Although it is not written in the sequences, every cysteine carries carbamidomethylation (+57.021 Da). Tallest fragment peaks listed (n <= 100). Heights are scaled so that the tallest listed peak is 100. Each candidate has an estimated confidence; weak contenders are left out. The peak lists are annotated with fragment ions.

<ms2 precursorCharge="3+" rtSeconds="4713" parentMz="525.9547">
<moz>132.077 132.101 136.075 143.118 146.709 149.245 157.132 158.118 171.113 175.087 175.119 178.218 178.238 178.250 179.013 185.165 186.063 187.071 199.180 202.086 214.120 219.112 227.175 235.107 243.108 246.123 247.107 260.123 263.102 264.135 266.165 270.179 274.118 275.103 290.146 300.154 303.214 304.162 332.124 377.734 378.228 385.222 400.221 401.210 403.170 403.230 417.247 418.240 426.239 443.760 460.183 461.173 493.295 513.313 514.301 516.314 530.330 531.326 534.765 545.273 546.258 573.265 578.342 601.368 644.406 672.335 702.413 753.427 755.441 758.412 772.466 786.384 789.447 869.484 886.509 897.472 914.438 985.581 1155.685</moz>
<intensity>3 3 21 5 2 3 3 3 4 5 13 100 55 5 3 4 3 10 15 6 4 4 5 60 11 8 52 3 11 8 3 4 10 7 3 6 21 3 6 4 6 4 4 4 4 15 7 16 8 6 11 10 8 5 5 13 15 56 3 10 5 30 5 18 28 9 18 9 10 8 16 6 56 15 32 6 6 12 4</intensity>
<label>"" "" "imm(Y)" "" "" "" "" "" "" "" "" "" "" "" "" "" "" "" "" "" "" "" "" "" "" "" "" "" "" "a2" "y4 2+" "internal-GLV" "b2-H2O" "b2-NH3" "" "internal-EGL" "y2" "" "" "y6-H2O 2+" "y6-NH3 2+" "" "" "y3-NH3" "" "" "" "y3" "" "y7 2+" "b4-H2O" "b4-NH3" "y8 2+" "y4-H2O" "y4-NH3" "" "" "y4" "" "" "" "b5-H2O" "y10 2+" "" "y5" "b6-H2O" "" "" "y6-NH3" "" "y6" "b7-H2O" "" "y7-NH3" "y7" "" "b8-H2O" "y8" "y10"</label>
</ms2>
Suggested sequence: QYEGLVNQIIDRK (very high, 99%)
Modified residues: none | Calculated monoisotopic mass: 1574.8417 Da | Matched intensity: 38% | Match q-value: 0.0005 | Precursor neutral mass: 1574.842 Da | Cleavage: one end was not made by the enzyme | Stretches of unproven order: Q1-E3, G4-L5, R12-K13

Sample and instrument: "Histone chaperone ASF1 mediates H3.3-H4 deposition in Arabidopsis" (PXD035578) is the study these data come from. The sample under study is from Arabidopsis thaliana. The sample: strain: Col-0; method: IP-MS, 140 min gradient, Orbitrap. The digest was prepared with trypsin. Acquired with HCD fragmentation.